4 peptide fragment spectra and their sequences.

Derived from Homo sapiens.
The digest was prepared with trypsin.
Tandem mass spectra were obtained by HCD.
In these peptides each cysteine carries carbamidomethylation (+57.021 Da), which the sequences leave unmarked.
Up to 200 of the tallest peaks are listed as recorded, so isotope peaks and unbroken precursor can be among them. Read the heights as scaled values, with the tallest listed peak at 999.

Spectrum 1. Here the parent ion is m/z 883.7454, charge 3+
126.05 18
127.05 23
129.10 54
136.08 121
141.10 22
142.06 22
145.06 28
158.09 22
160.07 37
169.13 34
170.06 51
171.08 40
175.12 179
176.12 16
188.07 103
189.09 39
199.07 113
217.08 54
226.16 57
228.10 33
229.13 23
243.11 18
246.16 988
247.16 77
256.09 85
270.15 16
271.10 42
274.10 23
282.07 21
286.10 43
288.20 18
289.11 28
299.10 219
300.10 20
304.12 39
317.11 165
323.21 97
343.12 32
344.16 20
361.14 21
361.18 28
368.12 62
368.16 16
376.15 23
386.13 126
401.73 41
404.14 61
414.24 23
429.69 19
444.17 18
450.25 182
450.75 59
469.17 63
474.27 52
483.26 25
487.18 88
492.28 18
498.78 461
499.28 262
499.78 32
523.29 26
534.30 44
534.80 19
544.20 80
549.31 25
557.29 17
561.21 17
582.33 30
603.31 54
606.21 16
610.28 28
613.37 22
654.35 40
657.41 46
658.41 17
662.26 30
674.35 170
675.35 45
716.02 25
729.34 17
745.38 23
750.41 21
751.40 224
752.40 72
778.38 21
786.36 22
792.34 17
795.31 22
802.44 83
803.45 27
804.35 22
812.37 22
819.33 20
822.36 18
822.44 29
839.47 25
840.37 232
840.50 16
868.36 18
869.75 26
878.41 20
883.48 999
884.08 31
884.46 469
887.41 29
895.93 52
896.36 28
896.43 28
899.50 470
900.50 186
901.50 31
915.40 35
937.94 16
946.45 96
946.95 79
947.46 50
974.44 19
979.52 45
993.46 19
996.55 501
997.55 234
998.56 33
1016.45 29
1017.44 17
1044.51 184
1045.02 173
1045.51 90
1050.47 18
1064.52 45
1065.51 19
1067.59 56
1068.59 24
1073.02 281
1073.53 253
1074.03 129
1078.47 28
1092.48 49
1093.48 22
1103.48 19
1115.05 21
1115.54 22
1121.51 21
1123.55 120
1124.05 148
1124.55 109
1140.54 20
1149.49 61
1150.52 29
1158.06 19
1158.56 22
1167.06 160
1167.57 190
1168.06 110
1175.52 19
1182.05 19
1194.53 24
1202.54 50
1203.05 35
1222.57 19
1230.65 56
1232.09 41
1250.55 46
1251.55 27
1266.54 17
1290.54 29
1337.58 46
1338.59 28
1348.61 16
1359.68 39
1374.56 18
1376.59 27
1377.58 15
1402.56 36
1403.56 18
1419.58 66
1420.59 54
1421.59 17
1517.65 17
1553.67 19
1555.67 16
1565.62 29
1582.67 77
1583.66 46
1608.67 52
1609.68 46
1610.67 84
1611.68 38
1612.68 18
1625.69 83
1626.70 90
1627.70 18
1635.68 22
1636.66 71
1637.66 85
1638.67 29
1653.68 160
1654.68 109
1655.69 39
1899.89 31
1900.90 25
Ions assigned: 175.12 -> y(1)+ +R; 246.16 -> y(2)+ +A; 361.18 -> y(3)+ +D; 474.27 -> y(4)+ +L; 603.31 -> y(5)+ +E; 674.35 -> y(6)+ +A; 802.44 -> y(7)+ +K; 401.73 -> y(7)++; 899.50 -> y(8)+ +P; 450.25 -> y(8)++; 996.55 -> y(9)+ +P; 498.78 -> y(9)++; 1067.59 -> y(10)+ +A; 534.30 -> y(10)++; 1230.65 -> y(11)+ +Y; 1359.68 -> y(12)+ +E; 895.93 -> y(15)++ +CRD; 946.45 -> y(16)++ +T; 1044.51 -> y(18)++ +PV; 1073.02 -> y(19)++ +G; 1123.55 -> y(20)++ +T; 1167.06 -> y(21)++ +S; 778.38 -> y(21)+++; 188.07 -> b(2)+ +[+43.0058]-GS; 317.11 -> b(3)+ +E; 404.14 -> b(4)+ +S; 1175.52 -> b(11)+; 1290.54 -> b(12)+ +D; 1419.58 -> b(13)+ +E; 1653.68 -> b(15)+ +YA; 1202.54 -> b(22)++; 158.09 -> y(1)-NH3+; 229.13 -> y(2)-NH3+; 344.16 -> y(3)-NH3+; 979.52 -> y(9)-NH3+; 887.41 -> y(15)-NH3++; 937.94 -> y(16)-NH3++; 1064.52 -> y(19)-NH3++; 1158.06 -> y(21)-H2O++; 170.06 -> b(2)-H2O+; 299.10 -> b(3)-H2O+; 386.13 -> b(4)-H2O+; 487.18 -> b(5)-H2O+; 544.20 -> b(6)-H2O+; 1402.56 -> b(13)-NH3+; 1565.62 -> b(14)-NH3+; 1635.68 -> b(15)-H2O+; 1636.66 -> b(15)-NH3+; 915.40 -> b(17)-H2O++; 160.07 -> a(2)+; 289.11 -> a(3)+; 376.15 -> a(4)+; 1625.69 -> a(15)+; 171.08 -> int. ST-H2O; 189.09 -> int. ST; 199.07 -> int. SE-H2O; 217.08 -> int. SE; 226.16 -> int. PK; 286.10 -> int. SES-H2O; 304.12 -> int. SES; 323.21 -> int. PPK; 523.29 -> int. PPKAE; 561.21 -> int. CRDE; 654.35 -> int. PKAELD; 136.08 -> Imm-Y; 176.12 -> y(1)+ iso1; 247.16 -> y(2)+ iso1; 300.10 -> b(3)-H2O+ iso1; 450.75 -> y(8)++ iso1; 499.28 -> y(9)++ iso1; 499.78 -> y(9)++ iso2; 534.80 -> y(10)++ iso1; 675.35 -> y(6)+ iso1; 803.45 -> y(7)+ iso1; 896.43 -> y(15)++ iso1; 900.50 -> y(8)+ iso1; 901.50 -> y(8)+ iso2; 946.95 -> y(16)++ iso1; 947.46 -> y(16)++ iso2; 997.55 -> y(9)+ iso1; 998.56 -> y(9)+ iso2; 1045.02 -> y(18)++ iso1; 1045.51 -> y(18)++ iso2; 1068.59 -> y(10)+ iso1; 1073.53 -> y(19)++ iso1; 1074.03 -> y(19)++ iso2; 1124.05 -> y(20)++ iso1; 1124.55 -> y(20)++ iso2; 1158.56 -> y(21)-H2O++ iso1; 1167.57 -> y(21)++ iso1; 1168.06 -> y(21)++ iso2; 1203.05 -> b(22)++ iso1; 1403.56 -> b(13)-NH3+ iso1; 1420.59 -> b(13)+ iso1; 1421.59 -> b(13)+ iso2; 1626.70 -> a(15)+ iso1; 1627.70 -> a(15)+ iso2; 1637.66 -> b(15)-NH3+ iso1; 1638.67 -> b(15)-NH3+ iso2; 1654.68 -> b(15)+ iso1; 1655.69 -> b(15)+ iso2
ID: [+43.0058]-GSESTGPVTCRDEYAPPKAELDAR
Assignment confidence: very strong, 99%
Lower-ranked matches: n/a
Modifications: carbamylation on the N-terminus; Matched intensity: 68%

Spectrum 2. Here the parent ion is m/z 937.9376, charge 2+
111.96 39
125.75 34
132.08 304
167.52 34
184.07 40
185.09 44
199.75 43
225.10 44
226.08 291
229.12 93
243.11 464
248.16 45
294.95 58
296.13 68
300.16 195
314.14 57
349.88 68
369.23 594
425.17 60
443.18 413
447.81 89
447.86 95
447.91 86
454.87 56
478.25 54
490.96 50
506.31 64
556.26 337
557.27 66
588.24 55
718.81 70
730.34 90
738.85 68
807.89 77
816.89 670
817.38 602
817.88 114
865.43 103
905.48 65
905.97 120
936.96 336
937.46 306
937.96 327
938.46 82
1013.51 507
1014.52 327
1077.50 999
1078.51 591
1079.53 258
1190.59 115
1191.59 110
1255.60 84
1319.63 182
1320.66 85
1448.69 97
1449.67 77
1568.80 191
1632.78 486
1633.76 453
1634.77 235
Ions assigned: 369.23 -> y(3)+ +PPR; 865.43 -> y(7)+; 1077.50 -> y(9)+ +PD; 1190.59 -> y(10)+ +L; 1319.63 -> y(11)+ +E; 1448.69 -> y(12)+ +E; 1632.78 -> y(14)+ +PS; 816.89 -> y(14)++; 243.11 -> b(2)+ +NQ; 1013.51 -> y(9)-CH4SO+; 807.89 -> y(14)-H2O++; 225.10 -> b(2)-H2O+; 226.08 -> b(2)-NH3+; 185.09 -> int. PS; 296.13 -> int. PSE-H2O; 314.14 -> int. PSE; 443.18 -> int. PSEE; 556.26 -> int. PSEEL; 557.27 -> int. PSEEL iso1; 817.38 -> y(14)++ iso1; 817.88 -> y(14)++ iso2; 1078.51 -> y(9)+ iso1; 1079.53 -> y(9)+ iso2; 1191.59 -> y(10)+ iso1
ID: NQPSEELPDM[+15.9949]TTFPPR
Assignment confidence: strong, 90%
Lower-ranked matches: n/a
Modifications: oxidation on M10; Matched intensity: 62%

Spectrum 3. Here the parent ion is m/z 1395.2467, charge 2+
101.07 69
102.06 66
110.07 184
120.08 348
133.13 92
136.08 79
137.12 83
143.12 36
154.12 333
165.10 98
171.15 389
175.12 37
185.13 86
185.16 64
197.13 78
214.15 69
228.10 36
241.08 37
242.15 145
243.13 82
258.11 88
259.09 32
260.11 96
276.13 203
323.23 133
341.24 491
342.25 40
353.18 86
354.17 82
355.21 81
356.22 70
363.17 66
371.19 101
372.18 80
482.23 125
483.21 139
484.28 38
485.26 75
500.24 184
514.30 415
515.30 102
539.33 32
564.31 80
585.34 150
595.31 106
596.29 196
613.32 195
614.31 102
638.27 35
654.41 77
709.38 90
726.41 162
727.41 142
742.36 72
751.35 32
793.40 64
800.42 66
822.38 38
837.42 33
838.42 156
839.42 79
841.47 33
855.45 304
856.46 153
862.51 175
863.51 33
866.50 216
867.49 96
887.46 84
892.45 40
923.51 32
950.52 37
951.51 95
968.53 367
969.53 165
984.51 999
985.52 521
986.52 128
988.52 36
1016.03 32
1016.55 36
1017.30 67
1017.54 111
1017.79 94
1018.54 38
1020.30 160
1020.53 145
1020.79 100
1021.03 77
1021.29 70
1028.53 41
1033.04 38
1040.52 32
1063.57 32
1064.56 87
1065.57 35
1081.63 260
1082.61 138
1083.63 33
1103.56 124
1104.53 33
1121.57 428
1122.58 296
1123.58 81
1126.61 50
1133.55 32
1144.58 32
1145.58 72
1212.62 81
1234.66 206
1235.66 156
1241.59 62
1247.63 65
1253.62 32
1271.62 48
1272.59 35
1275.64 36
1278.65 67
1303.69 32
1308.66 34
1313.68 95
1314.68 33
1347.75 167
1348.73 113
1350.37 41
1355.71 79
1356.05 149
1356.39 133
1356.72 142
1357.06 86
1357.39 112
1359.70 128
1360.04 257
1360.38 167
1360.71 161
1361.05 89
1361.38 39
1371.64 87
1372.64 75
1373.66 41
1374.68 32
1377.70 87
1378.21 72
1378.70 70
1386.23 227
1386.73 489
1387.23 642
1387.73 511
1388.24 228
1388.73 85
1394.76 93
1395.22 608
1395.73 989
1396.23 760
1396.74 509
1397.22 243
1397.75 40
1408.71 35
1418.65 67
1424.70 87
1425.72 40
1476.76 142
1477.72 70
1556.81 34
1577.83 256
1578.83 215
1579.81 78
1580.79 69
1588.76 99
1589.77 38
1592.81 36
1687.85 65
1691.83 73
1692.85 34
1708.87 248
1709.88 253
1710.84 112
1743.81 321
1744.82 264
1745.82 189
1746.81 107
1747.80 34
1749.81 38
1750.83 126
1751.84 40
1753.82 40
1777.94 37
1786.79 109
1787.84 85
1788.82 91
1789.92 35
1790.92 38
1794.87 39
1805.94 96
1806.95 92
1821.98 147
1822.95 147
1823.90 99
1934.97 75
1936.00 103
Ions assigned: 514.30 -> y(5)+; 585.34 -> y(6)+ +A; 800.42 -> y(8)+ +SQ; 887.46 -> y(9)+ +S; 984.51 -> y(10)+ +P; 1121.57 -> y(11)+ +H; 1234.66 -> y(12)+ +L; 1347.75 -> y(13)+ +I; 1577.83 -> y(15)+ +TE; 1708.87 -> y(16)+ +M; 242.15 -> b(2)+ +QI; 371.19 -> b(3)+ +E; 500.24 -> b(4)+ +E; 613.32 -> b(5)+ +L; 726.41 -> b(6)+ +L; 855.45 -> b(7)+ +E; 968.53 -> b(8)+ +L; 1081.63 -> b(9)+ +L; 1103.56 -> y(11)-H2O+; 353.18 -> b(3)-H2O+; 354.17 -> b(3)-NH3+; 482.23 -> b(4)-H2O+; 483.21 -> b(4)-NH3+; 595.31 -> b(5)-H2O+; 596.29 -> b(5)-NH3+; 709.38 -> b(6)-NH3+; 838.42 -> b(7)-NH3+; 950.52 -> b(8)-H2O+; 951.51 -> b(8)-NH3+; 1425.72 -> b(12)-NH3+; 1313.68 -> b(24)-NH3++; 101.07 -> a(1)+; 214.15 -> a(2)+; 1386.23 -> parent-H2O++; 1386.73 -> parent-NH3++; 241.08 -> int. EE-H2O; 243.13 -> int. IE; 259.09 -> int. EE; 356.22 -> int. ELL; 372.18 -> int. IEE; 485.26 -> int. IEEL; 102.06 -> Imm-E; 110.07 -> Imm-H; 515.30 -> y(5)+ iso1; 727.41 -> b(6)+ iso1; 839.42 -> b(7)-NH3+ iso1; 856.46 -> b(7)+ iso1; 969.53 -> b(8)+ iso1; 985.52 -> y(10)+ iso1; 986.52 -> y(10)+ iso2; 1122.58 -> y(11)+ iso1; 1123.58 -> y(11)+ iso2; 1235.66 -> y(12)+ iso1; 1387.23 -> parent-NH3++ iso1; 1387.73 -> parent-NH3++ iso2; 1388.24 -> parent-NH3++ iso3; 1578.83 -> y(15)+ iso1; 1709.88 -> y(16)+ iso1
ID: QIEELLELLMTEILHPSSQAPNGVK
Assignment confidence: very strong, 99%
Lower-ranked matches: n/a
Modifications: none; Matched intensity: 43%

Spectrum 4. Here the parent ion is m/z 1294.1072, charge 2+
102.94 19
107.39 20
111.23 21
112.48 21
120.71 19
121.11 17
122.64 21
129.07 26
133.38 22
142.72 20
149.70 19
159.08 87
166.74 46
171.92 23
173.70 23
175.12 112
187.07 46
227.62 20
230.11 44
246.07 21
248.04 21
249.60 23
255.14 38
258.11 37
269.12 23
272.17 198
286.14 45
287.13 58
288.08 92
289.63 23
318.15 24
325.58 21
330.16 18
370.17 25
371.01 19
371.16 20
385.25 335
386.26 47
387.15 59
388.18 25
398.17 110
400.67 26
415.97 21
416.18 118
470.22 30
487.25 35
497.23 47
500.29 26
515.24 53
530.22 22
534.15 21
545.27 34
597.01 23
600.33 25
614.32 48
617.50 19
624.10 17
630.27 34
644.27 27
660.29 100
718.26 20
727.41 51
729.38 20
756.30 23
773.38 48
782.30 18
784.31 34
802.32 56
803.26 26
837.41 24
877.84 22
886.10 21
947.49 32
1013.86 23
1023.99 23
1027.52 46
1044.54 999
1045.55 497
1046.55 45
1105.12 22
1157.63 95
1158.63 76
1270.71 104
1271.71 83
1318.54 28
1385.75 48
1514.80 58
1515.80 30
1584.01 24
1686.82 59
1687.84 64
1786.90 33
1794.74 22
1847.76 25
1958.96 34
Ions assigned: 175.12 -> y(1)+ +R; 272.17 -> y(2)+ +P; 385.25 -> y(3)+ +I; 614.32 -> y(5)+ +ND; 727.41 -> y(6)+ +L; 947.49 -> y(8)+ +GY; 1044.54 -> y(9)+ +P; 1157.63 -> y(10)+ +L; 1270.71 -> y(11)+ +L; 1385.75 -> y(12)+ +D; 1686.82 -> y(15)+ +GDE; 159.08 -> b(2)+ +TG; 230.11 -> b(3)+ +A; 287.13 -> b(4)+ +G; 416.18 -> b(5)+ +E; 515.24 -> b(6)+ +V; 630.27 -> b(7)+ +N[+0.9840]; 802.32 -> b(9)+ +GD; 255.14 -> y(2)-NH3+; 1027.52 -> y(9)-NH3+; 269.12 -> b(4)-H2O+; 398.17 -> b(5)-H2O+; 497.23 -> b(6)-H2O+; 784.31 -> b(9)-H2O+; 388.18 -> a(5)+; 487.25 -> a(6)+; 129.07 -> int. GA; 187.07 -> int. GE; 258.11 -> int. AGE; 286.14 -> int. GEV; 288.08 -> int. N[+0.9840]GD; 318.15 -> int. PGY; 387.15 -> int. VN[+0.9840]GD; 545.27 -> int. PGYLN; 660.29 -> int. PGYLND; 386.26 -> y(3)+ iso1; 1045.55 -> y(9)+ iso1; 1046.55 -> y(9)+ iso2; 1158.63 -> y(10)+ iso1; 1271.71 -> y(11)+ iso1; 1687.84 -> y(15)+ iso1
ID: TGAGEVN[+0.9840]GDVGDEDLLPGYLNDIPR
Assignment confidence: very strong, 99%
Lower-ranked matches: n/a
Modifications: deamidation on N7; Matched intensity: 76%